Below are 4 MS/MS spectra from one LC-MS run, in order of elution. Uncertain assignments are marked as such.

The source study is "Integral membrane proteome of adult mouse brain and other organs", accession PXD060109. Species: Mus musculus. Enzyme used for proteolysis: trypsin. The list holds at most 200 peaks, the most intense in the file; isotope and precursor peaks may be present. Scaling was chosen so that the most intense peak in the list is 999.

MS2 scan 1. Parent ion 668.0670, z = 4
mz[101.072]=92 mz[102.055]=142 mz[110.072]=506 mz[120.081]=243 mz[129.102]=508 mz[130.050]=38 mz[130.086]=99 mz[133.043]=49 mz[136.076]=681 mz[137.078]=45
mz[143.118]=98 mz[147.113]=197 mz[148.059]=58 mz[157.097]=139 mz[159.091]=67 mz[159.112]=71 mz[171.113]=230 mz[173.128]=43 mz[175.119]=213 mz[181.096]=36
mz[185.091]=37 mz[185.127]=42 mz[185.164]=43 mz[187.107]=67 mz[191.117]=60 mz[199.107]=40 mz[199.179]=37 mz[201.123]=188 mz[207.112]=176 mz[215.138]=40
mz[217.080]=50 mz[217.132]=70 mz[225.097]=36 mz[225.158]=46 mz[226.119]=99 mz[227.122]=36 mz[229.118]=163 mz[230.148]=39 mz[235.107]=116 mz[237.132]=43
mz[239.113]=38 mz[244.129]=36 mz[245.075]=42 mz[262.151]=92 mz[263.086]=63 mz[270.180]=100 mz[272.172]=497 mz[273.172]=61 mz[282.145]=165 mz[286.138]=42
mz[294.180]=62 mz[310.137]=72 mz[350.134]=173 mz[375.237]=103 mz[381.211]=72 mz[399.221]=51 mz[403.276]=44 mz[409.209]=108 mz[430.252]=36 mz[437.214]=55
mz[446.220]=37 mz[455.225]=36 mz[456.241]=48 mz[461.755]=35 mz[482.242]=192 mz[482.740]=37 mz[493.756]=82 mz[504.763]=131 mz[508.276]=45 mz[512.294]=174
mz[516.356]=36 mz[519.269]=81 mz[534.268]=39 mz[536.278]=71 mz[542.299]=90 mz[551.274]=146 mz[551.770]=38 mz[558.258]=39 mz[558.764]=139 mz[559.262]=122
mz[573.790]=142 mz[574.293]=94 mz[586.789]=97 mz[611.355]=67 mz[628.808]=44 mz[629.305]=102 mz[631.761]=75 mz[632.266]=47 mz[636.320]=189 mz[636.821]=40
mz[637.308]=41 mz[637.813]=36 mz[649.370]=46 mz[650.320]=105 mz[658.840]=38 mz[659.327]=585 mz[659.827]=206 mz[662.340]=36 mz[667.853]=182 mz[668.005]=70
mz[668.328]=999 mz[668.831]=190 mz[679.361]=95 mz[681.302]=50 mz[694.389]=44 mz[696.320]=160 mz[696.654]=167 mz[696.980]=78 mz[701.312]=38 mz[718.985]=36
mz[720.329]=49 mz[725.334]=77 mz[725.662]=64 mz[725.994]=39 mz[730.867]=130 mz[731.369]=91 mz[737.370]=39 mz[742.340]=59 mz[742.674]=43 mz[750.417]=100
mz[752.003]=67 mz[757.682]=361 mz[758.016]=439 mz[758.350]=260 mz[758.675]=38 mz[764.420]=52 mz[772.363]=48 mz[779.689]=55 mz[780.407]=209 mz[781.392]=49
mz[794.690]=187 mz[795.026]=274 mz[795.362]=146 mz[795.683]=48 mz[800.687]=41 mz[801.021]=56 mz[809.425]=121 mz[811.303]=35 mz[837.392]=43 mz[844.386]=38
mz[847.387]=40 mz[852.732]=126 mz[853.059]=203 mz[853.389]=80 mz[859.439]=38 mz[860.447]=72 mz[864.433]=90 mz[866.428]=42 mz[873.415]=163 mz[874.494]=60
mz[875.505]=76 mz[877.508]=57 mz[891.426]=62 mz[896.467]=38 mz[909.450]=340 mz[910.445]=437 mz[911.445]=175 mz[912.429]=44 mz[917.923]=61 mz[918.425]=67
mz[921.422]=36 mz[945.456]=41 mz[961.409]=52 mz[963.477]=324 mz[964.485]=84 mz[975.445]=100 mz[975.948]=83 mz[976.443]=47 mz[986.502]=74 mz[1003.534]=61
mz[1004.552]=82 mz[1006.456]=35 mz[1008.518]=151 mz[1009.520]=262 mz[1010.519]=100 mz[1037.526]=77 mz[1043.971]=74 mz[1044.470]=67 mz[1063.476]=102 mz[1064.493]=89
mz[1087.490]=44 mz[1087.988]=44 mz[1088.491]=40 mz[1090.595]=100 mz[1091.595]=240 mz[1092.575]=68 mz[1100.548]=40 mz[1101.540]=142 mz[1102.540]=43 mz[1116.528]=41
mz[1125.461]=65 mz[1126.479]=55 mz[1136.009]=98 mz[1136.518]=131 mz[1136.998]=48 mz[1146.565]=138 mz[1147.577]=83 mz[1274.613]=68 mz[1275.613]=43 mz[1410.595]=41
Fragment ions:
m/z 101.072: imm(Q)
m/z 102.055: imm(E)
m/z 110.072: imm(H)
m/z 120.081: imm(F)
m/z 133.043: imm(C(cam))
m/z 143.118: a2
m/z 171.113: b2
m/z 175.119: y1
m/z 270.180: b3
m/z 286.138: internal-GVE
m/z 381.211: b4-H2O
m/z 399.221: b4
m/z 437.214: y3
m/z 536.278: y4
m/z 573.790: y9^2
m/z 574.293: y9^2 isotope
m/z 628.808: y10-H2O^2
m/z 629.305: y10-NH3^2
m/z 649.370: y5
m/z 696.320: y17^3
m/z 696.654: y17^3 isotope
m/z 725.334: y18^3
m/z 725.662: y18^3 isotope
m/z 725.994: y18^3 2nd isotope
m/z 730.867: y12^2
m/z 731.369: y12^2 isotope
m/z 750.417: y6
m/z 757.682: y19^3
m/z 758.016: y19^3 isotope
m/z 758.350: y19^3 2nd isotope
m/z 780.407: y13^2
m/z 800.687: y20^3
m/z 801.021: y20^3 isotope
m/z 852.732: y22^3
m/z 853.059: y22^3 isotope
m/z 853.389: y22^3 2nd isotope
m/z 910.445: y7
m/z 911.445: y7 isotope
m/z 917.923: y15^2
m/z 918.425: y15^2 isotope
m/z 975.445: y16^2
m/z 975.948: y16^2 isotope
m/z 976.443: y16^2 2nd isotope
m/z 1009.520: y8
m/z 1010.519: y8 isotope
m/z 1043.971: y17^2
m/z 1044.470: y17^2 isotope
m/z 1087.490: y18^2
m/z 1087.988: y18^2 isotope
m/z 1088.491: y18^2 2nd isotope
m/z 1136.009: y19^2
m/z 1136.518: y19^2 isotope
m/z 1146.565: y9
m/z 1147.577: y9 isotope
m/z 1274.613: y10
m/z 1275.613: y10 isotope
Interpretation: LGVEPSHDDC[Carbamidomethyl]VSVQHVC[Carbamidomethyl]TIVS[Formyl]FR
Est. probability: 0.85
Chemical formula: C113H177N33O38S2
Monoisotopic mass: 2668.2374 Da
Mass error: +0.6 ppm
Bond coverage: 19 of 22
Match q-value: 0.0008

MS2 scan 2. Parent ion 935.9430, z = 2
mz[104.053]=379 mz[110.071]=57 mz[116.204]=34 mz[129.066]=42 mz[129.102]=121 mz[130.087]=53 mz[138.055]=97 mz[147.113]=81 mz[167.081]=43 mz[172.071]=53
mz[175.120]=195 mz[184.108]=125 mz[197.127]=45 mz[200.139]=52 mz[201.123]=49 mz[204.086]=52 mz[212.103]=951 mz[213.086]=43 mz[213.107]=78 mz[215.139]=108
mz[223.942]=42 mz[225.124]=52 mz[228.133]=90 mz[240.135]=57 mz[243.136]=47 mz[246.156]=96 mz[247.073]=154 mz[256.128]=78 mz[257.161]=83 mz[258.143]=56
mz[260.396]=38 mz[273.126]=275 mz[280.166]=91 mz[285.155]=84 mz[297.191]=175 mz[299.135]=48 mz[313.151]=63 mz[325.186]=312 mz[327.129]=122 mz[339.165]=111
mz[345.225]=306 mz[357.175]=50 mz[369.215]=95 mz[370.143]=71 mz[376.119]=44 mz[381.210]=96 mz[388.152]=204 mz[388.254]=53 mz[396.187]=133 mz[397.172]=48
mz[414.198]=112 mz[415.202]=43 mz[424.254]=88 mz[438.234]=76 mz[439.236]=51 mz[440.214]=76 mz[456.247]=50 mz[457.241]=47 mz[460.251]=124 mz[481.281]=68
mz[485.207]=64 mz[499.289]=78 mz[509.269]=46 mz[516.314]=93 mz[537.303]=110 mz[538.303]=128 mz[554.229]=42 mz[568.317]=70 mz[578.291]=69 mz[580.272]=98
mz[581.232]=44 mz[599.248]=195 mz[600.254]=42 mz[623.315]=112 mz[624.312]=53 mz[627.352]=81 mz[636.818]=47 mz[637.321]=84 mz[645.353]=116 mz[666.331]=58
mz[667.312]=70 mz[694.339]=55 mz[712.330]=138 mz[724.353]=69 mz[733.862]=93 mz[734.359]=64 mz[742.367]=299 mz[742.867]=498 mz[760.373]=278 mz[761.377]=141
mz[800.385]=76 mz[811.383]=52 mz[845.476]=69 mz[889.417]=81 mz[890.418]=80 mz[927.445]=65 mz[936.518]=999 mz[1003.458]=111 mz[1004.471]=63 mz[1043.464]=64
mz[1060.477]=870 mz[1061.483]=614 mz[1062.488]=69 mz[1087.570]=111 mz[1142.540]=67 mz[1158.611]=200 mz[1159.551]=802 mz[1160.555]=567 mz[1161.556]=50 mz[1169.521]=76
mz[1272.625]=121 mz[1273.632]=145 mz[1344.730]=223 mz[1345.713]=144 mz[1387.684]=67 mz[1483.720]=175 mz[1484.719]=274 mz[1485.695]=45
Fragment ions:
m/z 104.053: imm(M)
m/z 110.071: imm(H)
m/z 172.071: internal-GN
m/z 175.120: y1
m/z 184.108: internal-PN-CO
m/z 200.139: internal-NI-CO
m/z 212.103: internal-PN
m/z 213.086: internal-DP
m/z 213.107: internal-PN isotope
m/z 228.133: internal-NI
m/z 246.156: y2
m/z 247.073: internal-MD
m/z 273.126: b2
m/z 325.186: internal-PNI
m/z 327.129: internal-DPN
m/z 345.225: y3
m/z 370.143: b3-H2O
m/z 388.152: b3
m/z 424.254: internal-PNIV
m/z 440.214: internal-DPNI
m/z 460.251: y4
m/z 485.207: b4
m/z 580.272: y10^2
m/z 581.232: b5-H2O
m/z 599.248: b5
m/z 600.254: b5 isotope
m/z 623.315: y5
m/z 636.818: y11^2
m/z 712.330: b6
m/z 733.862: y13-NH3^2
m/z 734.359: y13-NH3^2 isotope
m/z 742.367: y13^2
m/z 742.867: y13^2 isotope
m/z 760.373: y6
m/z 761.377: y6 isotope
m/z 889.417: y7
m/z 890.418: y7 isotope
m/z 1003.458: y8
m/z 1004.471: y8 isotope
m/z 1043.464: y9-NH3
m/z 1060.477: y9
m/z 1061.483: y9 isotope
m/z 1062.488: y9 2nd isotope
m/z 1159.551: y10
m/z 1160.555: y10 isotope
m/z 1161.556: y10 2nd isotope
m/z 1272.625: y11
m/z 1273.632: y11 isotope
m/z 1483.720: y13
m/z 1484.719: y13 isotope
Interpretation: [Formyl]-IMDPNIVGNEHYDVAR
Est. probability: 0.80

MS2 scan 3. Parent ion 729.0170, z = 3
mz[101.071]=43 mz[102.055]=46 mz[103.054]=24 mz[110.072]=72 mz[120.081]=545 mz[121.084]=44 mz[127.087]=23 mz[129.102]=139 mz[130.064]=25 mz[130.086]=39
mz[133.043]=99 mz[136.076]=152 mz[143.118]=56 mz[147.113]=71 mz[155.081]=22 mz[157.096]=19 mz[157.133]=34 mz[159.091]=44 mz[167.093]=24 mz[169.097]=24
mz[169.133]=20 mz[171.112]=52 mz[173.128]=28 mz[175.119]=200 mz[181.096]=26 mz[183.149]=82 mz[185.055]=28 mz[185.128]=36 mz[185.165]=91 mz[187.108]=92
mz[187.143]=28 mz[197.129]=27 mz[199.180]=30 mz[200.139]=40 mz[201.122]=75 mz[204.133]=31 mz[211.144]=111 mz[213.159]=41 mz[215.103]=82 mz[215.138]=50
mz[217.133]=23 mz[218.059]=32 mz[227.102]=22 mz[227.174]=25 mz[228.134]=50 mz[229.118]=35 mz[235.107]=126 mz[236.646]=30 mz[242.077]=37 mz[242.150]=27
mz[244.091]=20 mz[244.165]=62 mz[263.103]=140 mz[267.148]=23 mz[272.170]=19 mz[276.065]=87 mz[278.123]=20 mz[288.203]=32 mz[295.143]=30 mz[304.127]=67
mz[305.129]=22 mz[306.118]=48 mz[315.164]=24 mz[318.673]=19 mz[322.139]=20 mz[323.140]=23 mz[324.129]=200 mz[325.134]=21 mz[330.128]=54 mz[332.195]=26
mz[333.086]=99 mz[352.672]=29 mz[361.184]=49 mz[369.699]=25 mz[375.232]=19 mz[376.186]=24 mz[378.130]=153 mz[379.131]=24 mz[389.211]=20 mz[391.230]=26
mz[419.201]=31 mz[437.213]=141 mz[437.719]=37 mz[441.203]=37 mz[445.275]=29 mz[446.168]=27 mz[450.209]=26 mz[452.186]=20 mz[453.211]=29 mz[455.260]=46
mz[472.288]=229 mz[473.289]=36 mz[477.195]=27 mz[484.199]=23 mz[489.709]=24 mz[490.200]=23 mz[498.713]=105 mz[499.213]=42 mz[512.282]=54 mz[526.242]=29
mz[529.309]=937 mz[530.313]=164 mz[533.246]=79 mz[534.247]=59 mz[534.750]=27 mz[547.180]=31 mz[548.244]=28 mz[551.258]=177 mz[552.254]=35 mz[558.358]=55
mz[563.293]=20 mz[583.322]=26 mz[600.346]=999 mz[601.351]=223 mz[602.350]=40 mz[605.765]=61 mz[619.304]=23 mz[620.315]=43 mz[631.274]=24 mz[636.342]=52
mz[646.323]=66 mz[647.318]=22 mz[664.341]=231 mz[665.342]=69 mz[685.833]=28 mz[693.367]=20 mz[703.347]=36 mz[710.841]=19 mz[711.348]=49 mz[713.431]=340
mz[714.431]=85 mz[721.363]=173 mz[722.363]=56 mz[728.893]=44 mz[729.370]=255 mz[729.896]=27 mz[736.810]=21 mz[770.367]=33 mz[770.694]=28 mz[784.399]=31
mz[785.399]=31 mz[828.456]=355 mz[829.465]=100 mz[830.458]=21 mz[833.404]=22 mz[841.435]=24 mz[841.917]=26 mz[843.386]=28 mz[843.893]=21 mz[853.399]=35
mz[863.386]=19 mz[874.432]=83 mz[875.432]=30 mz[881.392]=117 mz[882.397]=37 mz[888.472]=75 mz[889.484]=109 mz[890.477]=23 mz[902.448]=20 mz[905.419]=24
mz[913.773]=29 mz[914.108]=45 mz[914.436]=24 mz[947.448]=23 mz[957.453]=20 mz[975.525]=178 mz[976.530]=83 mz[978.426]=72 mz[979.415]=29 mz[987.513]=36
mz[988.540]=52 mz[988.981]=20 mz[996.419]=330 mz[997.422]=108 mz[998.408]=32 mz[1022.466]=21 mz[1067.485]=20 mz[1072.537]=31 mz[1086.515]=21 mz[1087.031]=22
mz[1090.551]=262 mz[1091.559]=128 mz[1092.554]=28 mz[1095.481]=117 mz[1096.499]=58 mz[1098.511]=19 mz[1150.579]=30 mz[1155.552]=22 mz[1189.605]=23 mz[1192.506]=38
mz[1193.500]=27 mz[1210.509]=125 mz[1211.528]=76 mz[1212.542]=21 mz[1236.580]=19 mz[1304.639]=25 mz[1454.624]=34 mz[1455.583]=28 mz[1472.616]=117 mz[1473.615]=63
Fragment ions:
m/z 102.055: a1
m/z 110.072: imm(H)
m/z 120.081: imm(F)
m/z 121.084: imm(F) isotope
m/z 127.087: internal-GP-CO
m/z 133.043: imm(C(cam))
m/z 143.118: internal-LG-CO
m/z 155.081: internal-GP
m/z 157.133: internal-IA-CO
m/z 171.112: internal-LG
m/z 173.128: internal-SI-CO
m/z 175.119: y1
m/z 185.128: internal-IA
m/z 187.108: internal-DV-CO
m/z 201.122: internal-SI
m/z 215.103: internal-DV
m/z 218.059: internal-GC[Carbamidomethyl]
m/z 228.134: y4-NH3^2
m/z 229.118: internal-DI
m/z 235.107: internal-DF-CO
m/z 236.646: y4^2
m/z 242.150: internal-IAG
m/z 263.103: internal-DF
m/z 276.065: internal-C[Carbamidomethyl]D
m/z 288.203: y2
m/z 306.118: b2-H2O
m/z 324.129: b2
m/z 325.134: b2 isotope
m/z 330.128: internal-DVD
m/z 333.086: internal-GC[Carbamidomethyl]D
m/z 352.672: b6-NH3^2
m/z 361.184: b6^2
m/z 375.232: y3
m/z 376.186: internal-FDI
m/z 378.130: internal-DFD
m/z 379.131: internal-DFD isotope
m/z 419.201: b3-H2O
m/z 437.213: b3
m/z 441.203: b7^2
m/z 446.168: internal-LGC[Carbamidomethyl]D
m/z 455.260: y4-NH3
m/z 472.288: y4
m/z 473.289: y4 isotope
m/z 477.195: internal-DVDF
m/z 489.709: b8-H2O^2
m/z 490.200: b8-NH3^2
m/z 498.713: b8^2
m/z 499.213: b8^2 isotope
m/z 512.282: y5-NH3
m/z 529.309: y5
m/z 530.313: y5 isotope
m/z 533.246: b4-H2O
m/z 534.247: b4-H2O isotope
m/z 548.244: b9^2
m/z 551.258: b4
m/z 583.322: y6-NH3
m/z 600.346: y6
m/z 601.351: y6 isotope
m/z 602.350: y6 2nd isotope
m/z 605.765: b10^2
m/z 636.342: a5
m/z 647.318: b5-NH3
m/z 664.341: b5
m/z 665.342: b5 isotope
m/z 693.367: a6
m/z 703.347: b6-H2O
m/z 713.431: y7
m/z 714.431: y7 isotope
m/z 721.363: b6
m/z 722.363: b6 isotope
m/z 736.810: b12^2
m/z 828.456: y8
m/z 829.465: y8 isotope
m/z 853.399: a7
m/z 863.386: b7-H2O
m/z 881.392: b7
m/z 882.397: b7 isotope
m/z 975.525: y9
m/z 976.530: y9 isotope
m/z 996.419: b8
m/z 997.422: b8 isotope
m/z 1072.537: y10-H2O
m/z 1090.551: y10
m/z 1091.559: y10 isotope
m/z 1092.554: y10 2nd isotope
m/z 1095.481: b9
m/z 1192.506: b10-H2O
m/z 1193.500: b10-H2O isotope
m/z 1210.509: b10
m/z 1304.639: y12
m/z 1455.583: b12-NH3
m/z 1472.616: b12
m/z 1473.615: b12 isotope
Interpretation: EH[Carbamidomethyl]INLGC[Carbamidomethyl]DVDFDIAGPSIR
Est. probability: 0.45
Runners-up: [Carbamidomethyl]-EHINLGC[Carbamidomethyl]DVDFDIAGPSIR, 0.20; E[Carbamidomethyl]HINLGC[Carbamidomethyl]DVDFDIAGPSIR, 0.10

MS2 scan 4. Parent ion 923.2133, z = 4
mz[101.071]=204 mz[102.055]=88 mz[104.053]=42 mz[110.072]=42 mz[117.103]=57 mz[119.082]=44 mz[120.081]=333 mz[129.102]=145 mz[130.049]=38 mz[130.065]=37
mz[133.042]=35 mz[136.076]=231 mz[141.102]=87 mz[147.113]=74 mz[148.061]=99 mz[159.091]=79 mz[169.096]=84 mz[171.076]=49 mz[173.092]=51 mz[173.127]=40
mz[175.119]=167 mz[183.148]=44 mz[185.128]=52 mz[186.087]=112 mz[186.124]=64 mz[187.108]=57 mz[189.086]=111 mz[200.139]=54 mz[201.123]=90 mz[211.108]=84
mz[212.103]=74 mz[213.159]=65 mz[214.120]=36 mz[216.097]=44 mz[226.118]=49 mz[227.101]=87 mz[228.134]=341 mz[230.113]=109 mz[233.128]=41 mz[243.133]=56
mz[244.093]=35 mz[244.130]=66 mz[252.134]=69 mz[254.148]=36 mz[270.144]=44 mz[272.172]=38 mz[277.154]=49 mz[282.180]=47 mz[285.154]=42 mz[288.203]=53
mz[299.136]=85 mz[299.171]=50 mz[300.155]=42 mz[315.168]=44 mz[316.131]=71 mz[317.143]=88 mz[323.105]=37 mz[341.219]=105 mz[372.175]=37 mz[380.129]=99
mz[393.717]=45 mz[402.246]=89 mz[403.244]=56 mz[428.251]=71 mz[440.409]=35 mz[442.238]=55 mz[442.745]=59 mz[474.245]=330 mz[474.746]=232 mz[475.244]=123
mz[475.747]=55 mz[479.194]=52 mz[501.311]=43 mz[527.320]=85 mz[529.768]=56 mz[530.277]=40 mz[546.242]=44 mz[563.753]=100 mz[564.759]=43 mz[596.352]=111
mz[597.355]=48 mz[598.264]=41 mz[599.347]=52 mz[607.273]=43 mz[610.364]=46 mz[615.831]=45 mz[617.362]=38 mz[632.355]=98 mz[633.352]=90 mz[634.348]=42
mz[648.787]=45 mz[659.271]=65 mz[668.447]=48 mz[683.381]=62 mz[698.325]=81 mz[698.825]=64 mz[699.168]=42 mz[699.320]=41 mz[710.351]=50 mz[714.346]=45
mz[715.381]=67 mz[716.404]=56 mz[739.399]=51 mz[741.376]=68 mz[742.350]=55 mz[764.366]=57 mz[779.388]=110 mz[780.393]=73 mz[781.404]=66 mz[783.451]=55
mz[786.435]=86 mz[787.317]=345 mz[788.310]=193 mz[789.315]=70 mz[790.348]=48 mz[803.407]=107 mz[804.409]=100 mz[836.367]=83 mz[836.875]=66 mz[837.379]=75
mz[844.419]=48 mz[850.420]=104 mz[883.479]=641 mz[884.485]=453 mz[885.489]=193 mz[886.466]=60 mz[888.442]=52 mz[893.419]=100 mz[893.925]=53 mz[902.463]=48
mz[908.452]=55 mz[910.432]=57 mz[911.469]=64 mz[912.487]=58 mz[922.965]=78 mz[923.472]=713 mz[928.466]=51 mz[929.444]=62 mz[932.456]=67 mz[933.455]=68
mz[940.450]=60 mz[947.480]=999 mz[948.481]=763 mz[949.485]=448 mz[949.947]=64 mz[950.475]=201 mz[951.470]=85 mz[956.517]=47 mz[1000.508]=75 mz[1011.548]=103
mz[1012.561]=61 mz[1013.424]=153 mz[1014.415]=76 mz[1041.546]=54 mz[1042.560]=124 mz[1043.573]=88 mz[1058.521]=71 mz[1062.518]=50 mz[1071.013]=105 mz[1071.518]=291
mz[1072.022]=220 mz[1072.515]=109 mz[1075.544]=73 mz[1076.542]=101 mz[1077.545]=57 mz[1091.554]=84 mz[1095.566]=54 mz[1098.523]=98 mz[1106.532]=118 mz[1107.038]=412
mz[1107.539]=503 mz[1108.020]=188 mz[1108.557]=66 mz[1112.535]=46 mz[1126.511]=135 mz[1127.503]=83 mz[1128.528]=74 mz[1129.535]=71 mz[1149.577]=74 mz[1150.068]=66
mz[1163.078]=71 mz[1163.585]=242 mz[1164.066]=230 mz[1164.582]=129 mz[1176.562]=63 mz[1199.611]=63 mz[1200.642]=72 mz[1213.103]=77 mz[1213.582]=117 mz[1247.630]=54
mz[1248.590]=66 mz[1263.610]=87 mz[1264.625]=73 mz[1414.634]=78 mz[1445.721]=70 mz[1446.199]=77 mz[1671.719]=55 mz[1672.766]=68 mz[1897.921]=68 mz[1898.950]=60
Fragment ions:
m/z 101.071: imm(Q)
m/z 102.055: a1
m/z 104.053: imm(M)
m/z 175.119: y1
m/z 288.203: y2
m/z 299.136: internal-STQ-H2O
m/z 300.155: internal-DAI
m/z 315.168: internal-KDA
m/z 316.131: internal-PAM[Oxidation]
m/z 317.143: internal-STQ
m/z 372.175: internal-EEL
m/z 402.246: y3
m/z 428.251: internal-IKDA
m/z 474.245: y8^2
m/z 474.746: y8^2 isotope
m/z 475.244: y8^2 2nd isotope
m/z 475.747: y8^2 3rd isotope
m/z 501.311: y4
m/z 529.768: y9-NH3^2
m/z 546.242: internal-PAM[Oxidation]MV
m/z 563.753: b9^2
m/z 598.264: b10-H2O^2
m/z 607.273: b10^2
m/z 632.355: y5
m/z 648.787: b11-H2O^2
m/z 659.271: b5
m/z 698.325: b12-H2O^2
m/z 698.825: b12-H2O^2 isotope
m/z 714.346: b18^3
m/z 779.388: y6
m/z 780.393: y6 isotope
m/z 787.317: b6
m/z 836.367: b14^2
m/z 836.875: b14^2 isotope
m/z 837.379: b14^2 2nd isotope
m/z 850.420: y7
m/z 883.479: y8-CH4SO
m/z 884.485: y8-CH4SO isotope
m/z 885.489: y8-CH4SO 2nd isotope
m/z 886.466: y16-H2O^2
m/z 940.450: b16-H2O^2
m/z 947.480: y8
m/z 948.481: y8 isotope
m/z 949.485: y8 2nd isotope
m/z 1013.424: b8
m/z 1058.521: y9-NH3
m/z 1062.518: b18-NH3^2
m/z 1071.013: b18^2
m/z 1071.518: b18^2 isotope
m/z 1072.022: b18^2 2nd isotope
m/z 1072.515: b18^2 3rd isotope
m/z 1075.544: y9
m/z 1076.542: y9 isotope
m/z 1077.545: y9 2nd isotope
m/z 1106.532: b19^2
m/z 1107.038: b19^2 isotope
m/z 1107.539: b19^2 2nd isotope
m/z 1126.511: b9
m/z 1163.078: b20^2
m/z 1163.585: b20^2 isotope
m/z 1247.630: b22-NH3^2
m/z 1263.610: y11
m/z 1445.721: b26-H2O^2
m/z 1446.199: b26-NH3^2
m/z 1671.719: b14
m/z 1897.921: b16
Interpretation: ERDEEQPELSTVEELIKDAIVSTQPAM[Oxidation]MVNLR at M+3
Est. probability: 0.90
Runners-up: ERDEEQPELSTVEELIKDAIVSTQPAMM[Oxidation]VNLR at M+3, 0.10
Chemical formula: C155H260N42O57S2
Monoisotopic mass: 3685.8179 Da
Bond coverage: 20 of 31